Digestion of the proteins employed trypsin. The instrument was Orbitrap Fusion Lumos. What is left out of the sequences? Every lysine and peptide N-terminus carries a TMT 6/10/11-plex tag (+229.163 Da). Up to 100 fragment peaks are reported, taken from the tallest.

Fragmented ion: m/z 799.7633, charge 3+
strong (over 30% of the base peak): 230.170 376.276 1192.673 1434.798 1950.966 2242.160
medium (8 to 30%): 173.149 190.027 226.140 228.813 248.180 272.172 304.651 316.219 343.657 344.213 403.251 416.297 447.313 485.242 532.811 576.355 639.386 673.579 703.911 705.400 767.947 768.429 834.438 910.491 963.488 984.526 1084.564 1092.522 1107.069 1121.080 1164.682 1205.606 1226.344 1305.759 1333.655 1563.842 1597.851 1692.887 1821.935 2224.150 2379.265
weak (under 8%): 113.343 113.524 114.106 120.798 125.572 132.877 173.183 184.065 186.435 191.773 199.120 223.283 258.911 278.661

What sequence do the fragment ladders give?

With a charge of 3+, the precursor at m/z 799.7633 amounts to 2396.268 Da as a neutral molecule.

Series: y; read from: C-terminus; start: water plus a proton (19.018):
y1 376.276: +357.258 = K(+229.16)
y2 447.313: +71.037 = A
y3 576.355: +129.042 = E
y4 705.400: +129.045 = E
y5 834.438: +129.038 = E
y6 963.488: +129.050 = E
y7 1092.522: +129.034 = E
y8 1205.606: +113.084 = L/I
y9 1333.655: +128.049 = Q
Spacing between the final y ion and MH+: 1063.62 = a gap, not read here

Here is the b series, read from the N-terminus and starting from a proton (1.007):
b1 344.213: +343.206 = N with the terminal +229.16
b ion 1192.673: +848.460 = a gap, not read here
b ion 1305.759: +113.086 = L/I
b ion 1434.798: +129.039 = E
b ion 1563.842: +129.044 = E
b ion 1692.887: +129.045 = E
b ion 1821.935: +129.048 = E
b ion 1950.966: +129.031 = E
End of the b ladder to MH+ - H2O: 428.30 = a mass that would fit A + K(+229.16)

Given the precursor mass, the b ion at 344.213 and the y ion at 1333.655 break bonds that are 720.41 apart: a gap, not read here

Sequence with mass gaps: N{720.41}QLEEEEEAK. Leu and Ile weigh the same, so both are written L.

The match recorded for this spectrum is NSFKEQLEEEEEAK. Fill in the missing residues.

720.41 = SFK(tmt)E (calculated 720.401)
The whole peptide comes to 2396.268 Da, against 2396.268 measured.

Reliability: secure, 99%
Ions assigned: 230.170 is intact tag; 376.276 is y1; 1434.798 is b8; 1192.673 is b6; 1950.966 is b12; 447.313 is y2; 705.400 is y4; 1164.682 is a6; 1563.842 is b9; 1092.522 is y7; 963.488 is y6; 1821.935 is b11; 532.811 is b5²⁺; 576.355 is y3; 1305.759 is b7; 834.438 is y5; 1692.887 is b10; 344.213 is b1; 1333.655 is y9; 1205.606 is y8; 403.251 is a2; 910.491 is y11²⁺; 316.219 is a1